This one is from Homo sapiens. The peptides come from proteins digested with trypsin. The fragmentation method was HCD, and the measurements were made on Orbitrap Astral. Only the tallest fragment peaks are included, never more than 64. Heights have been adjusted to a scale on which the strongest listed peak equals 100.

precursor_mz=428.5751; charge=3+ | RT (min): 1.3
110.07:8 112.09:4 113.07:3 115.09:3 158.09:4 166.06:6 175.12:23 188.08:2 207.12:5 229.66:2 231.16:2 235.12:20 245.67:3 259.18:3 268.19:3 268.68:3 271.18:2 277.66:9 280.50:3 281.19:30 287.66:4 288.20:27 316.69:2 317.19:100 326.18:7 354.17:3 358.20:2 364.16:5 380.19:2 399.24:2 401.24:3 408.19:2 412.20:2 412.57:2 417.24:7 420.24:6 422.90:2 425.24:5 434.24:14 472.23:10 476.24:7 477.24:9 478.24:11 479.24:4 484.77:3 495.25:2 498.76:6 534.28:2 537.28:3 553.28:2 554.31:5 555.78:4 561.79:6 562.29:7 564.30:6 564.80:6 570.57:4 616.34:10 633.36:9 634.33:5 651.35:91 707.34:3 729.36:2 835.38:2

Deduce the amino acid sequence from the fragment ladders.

The precursor is at m/z 428.5751, its charge is 3+, and its neutral mass is 1282.703 Da.

Beginning at water plus a proton (19.018), read the y ions from the C-terminus:
y1 175.12: +156.10 = R
y2 288.20: +113.08 = L/I
y3 417.24: +129.04 = E
y4 554.31: +137.07 = H
y5 651.35: +97.04 = P
Step from the last y ion to MH+: 632.36 = a stretch of undetermined residues

Result: (632.36 Da)PHELR, incomplete where a mass is shown. L is written for L/I.

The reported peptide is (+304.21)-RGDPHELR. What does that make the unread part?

Gap 632.36 -> (+304.21)-RGD (632.357)
Its calculated mass is 1282.707 Da, and the precursor gives 1282.703.

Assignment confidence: 99%
Ion assignments:
| m/z | ion |
|---|---|
| 175.12 | y1 |
| 288.20 | y2 |
| 417.24 | y3 |
| 554.31 | y4 |
| 277.66 | y4^2 |
| 651.35 | y5 |
| 326.18 | y5^2 |
| 412.20 | y7^2 |
| 231.16 | b1^2 |
| 633.36 | b3 |
| 317.19 | b3^2 |
| 434.24 | b5^2 |
| 498.76 | b6^2 |
| 158.09 | y1-NH3 |
| 271.18 | y2-NH3 |
| 399.24 | y3-H2O |
| 537.28 | y4-NH3 |
| 634.33 | y5-NH3 |
| 616.34 | b3-NH3 |
| 425.24 | b5-H2O^2 |
| 422.90 | prec-NH3^3 |
| 207.12 | PH-CO internal |
| 235.12 | PH internal |
| 364.16 | PHE internal |
| 380.19 | HEL internal |
| 477.24 | PHEL internal |
| 110.07 | H immonium |
| 112.09 | R-NH3 immonium |